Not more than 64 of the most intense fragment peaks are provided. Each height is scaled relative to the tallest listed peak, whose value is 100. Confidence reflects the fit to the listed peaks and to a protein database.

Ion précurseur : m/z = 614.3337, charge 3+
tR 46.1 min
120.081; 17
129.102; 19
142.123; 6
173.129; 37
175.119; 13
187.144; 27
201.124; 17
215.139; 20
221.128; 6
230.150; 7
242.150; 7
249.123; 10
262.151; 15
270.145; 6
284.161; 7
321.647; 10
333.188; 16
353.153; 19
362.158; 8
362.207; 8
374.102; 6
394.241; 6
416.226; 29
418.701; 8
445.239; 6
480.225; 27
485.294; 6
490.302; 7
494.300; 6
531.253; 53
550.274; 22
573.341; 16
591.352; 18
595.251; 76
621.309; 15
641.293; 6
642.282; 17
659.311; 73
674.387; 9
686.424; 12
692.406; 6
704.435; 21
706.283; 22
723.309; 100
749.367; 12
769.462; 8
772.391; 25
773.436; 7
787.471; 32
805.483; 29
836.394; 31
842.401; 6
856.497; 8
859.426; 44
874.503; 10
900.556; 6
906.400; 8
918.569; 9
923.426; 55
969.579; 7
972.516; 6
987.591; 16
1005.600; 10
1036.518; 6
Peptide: LTKTFLTLSLQDM(+15.99)ASR [99%]
Mods: oxidation on M13 | Chemical formula: C80H137N21O26S | Theoretical neutral mass: 1839.9764 Da | Precursor error: +1.5 ppm | Explained intensity: 83% | Backbone bonds with an ion: 12 of 15 | Measured neutral mass: 1839.979 Da
Interpreted peaks: 723.309 is y6, 595.251 is y5, 659.311 is y6-CH4SO, 923.426 is y8, 531.253 is y5-CH4SO, 859.426 is y8-CH4SO, 173.129 is internal LS-CO, 787.471 is b7-H2O, 836.394 is y7, 416.226 is y4-CH4SO, 805.483 is b7, 187.144 is a2, 480.225 is y4, 772.391 is y7-CH4SO, 706.283 is y6-NH3, 704.435 is b6, 215.139 is b2, 353.153 is y6-H2O 2+, 591.352 is b5, 201.124 is internal LS, 120.081 is F immonium, 987.591 is b9-H2O, 333.188 is y3, 573.341 is b5-H2O, 262.151 is y2, 175.119 is y1, 686.424 is b6-H2O, 1005.600 is b9, 249.123 is internal TF, 918.569 is b8, 906.400 is y8-NH3, 418.701 is y7 2+, 362.158 is y6 2+, 362.207 is internal TFL, 490.302 is internal KTFL, 230.150 is internal TK, 242.150 is internal LQ, 1036.518 is y9, 972.516 is y9-CH4SO, 221.128 is internal TF-CO, 900.556 is b8-H2O, 394.241 is b7-H2O 2+, 494.300 is b9-H2O 2+

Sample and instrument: The sample was obtained from Homo sapiens. Enzymatic digestion was performed using trypsin. The technique used to fragment the peptides was HCD.